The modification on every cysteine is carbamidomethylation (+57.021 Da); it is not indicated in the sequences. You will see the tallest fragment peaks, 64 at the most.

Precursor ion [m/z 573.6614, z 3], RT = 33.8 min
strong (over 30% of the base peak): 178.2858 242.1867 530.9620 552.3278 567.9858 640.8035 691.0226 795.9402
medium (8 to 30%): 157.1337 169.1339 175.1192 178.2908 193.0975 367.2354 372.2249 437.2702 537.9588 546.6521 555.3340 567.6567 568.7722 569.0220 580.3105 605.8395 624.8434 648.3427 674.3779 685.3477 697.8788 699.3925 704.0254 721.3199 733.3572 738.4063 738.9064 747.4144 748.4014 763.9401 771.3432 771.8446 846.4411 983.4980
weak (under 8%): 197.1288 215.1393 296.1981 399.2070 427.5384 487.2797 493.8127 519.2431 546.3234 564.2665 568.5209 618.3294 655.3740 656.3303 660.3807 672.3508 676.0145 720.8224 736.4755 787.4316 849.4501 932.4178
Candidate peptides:
#1 KPVVLQAHLDM(ox)VPQK - 0.99
Mods: oxidation on M11
Elemental formula: C77H131N21O21S
Error: +4.3 ppm
Explained intensity: 44%
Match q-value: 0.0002
Protein: Cytosol non-specific dipeptidase (pepD, P15288)
Position in protein: 69-83
Taxon: Escherichia coli
Order not shown by the fragments: L5-A7, P13-K15
Assigned peaks:
  296.1981 PVV internal
  372.2249 y3
  437.2702 b8^2
  493.8127 b9^2
  530.9620 y14^3
  552.3278 precursor-CH4SO^3
  567.6567 precursor-H2O^3
  567.9858 precursor-NH3^3
  618.3294 y5
  624.8434 b11^2
  648.3427 y11^2
  674.3779 b12^2
  697.8788 y12^2
  733.3572 y6
  736.4755 b7
  738.4063 y13-H2O^2
  738.9064 y13-NH3^2
  747.4144 y13^2
  763.9401 y14-CH4SO^2
  787.4316 y14-NH3^2
  795.9402 y14^2
  846.4411 y7
  983.4980 y8

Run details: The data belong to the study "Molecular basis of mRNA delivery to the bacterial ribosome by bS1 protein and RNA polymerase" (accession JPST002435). The analysed material came from Escherichia coli. The sample: fraction: peptide SEC fraction 9. Protein digestion was performed with trypsin. Note that the data were acquired on Orbitrap Fusion Lumos with HCD fragmentation.